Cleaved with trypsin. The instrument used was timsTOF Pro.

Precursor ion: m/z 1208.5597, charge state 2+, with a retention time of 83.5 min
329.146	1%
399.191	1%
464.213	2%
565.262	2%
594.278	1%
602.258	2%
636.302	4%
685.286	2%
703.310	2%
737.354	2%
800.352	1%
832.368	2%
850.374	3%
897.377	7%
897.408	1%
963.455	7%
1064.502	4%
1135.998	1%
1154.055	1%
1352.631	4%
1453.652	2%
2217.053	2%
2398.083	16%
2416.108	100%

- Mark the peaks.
  parent 2416.108, y8 897.377, b8 963.455, y13 1352.631, b9 1064.502, y6 636.302, b7 850.374, y5 565.262, b5 602.258, b6 703.310, y4 464.213, y14 1453.652, y7 737.354, b7-H2O 832.368, b6-H2O 685.286, b3 329.146

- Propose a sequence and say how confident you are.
  AEQLC[+57.0215]TFLTGGELVC[+57.0215]TATGEMK (99%)

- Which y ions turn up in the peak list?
  y4, y5, y6, y7, y8, y13 and y14.